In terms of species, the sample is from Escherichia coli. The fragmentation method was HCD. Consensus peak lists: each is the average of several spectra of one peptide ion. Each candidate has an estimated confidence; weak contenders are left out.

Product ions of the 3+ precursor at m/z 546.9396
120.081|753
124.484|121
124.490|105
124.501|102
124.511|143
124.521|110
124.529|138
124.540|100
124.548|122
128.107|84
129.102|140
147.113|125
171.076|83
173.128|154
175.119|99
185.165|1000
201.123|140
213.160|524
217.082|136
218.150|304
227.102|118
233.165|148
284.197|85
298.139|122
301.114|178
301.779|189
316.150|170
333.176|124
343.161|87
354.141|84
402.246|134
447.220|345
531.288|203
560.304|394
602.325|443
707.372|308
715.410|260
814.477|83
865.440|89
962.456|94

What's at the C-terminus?
Residue: lysine (K).

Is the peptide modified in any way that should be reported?
No, nothing to report.

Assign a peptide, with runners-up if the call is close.
VIVTDMDGTFLNDAK
Certainty: 99%

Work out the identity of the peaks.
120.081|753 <imm(F)>
124.484|121 <?>
124.490|105 <?>
124.501|102 <?>
124.511|143 <?>
124.521|110 <?>
124.529|138 <?>
124.540|100 <?>
124.548|122 <?>
128.107|84 <?>
129.102|140 <y1-H2O>
147.113|125 <y1>
171.076|83 <?>
173.128|154 <?>
175.119|99 <?>
185.165|1000 <a2>
201.123|140 <y2-NH3>
213.160|524 <b2>
217.082|136 <internal TD>
218.150|304 <y2>
227.102|118 <?>
233.165|148 <?>
284.197|85 <?>
298.139|122 <?>
301.114|178 <internal NDA>
301.779|189 <?>
316.150|170 <y3-NH3>
333.176|124 <y3>
343.161|87 <internal LND>
354.141|84 <?>
402.246|134 <?>
447.220|345 <y4>
531.288|203 <?>
560.304|394 <y5>
602.325|443 <?>
707.372|308 <y6>
715.410|260 <?>
814.477|83 <?>
865.440|89 <y8>
962.456|94 <y9-H2O>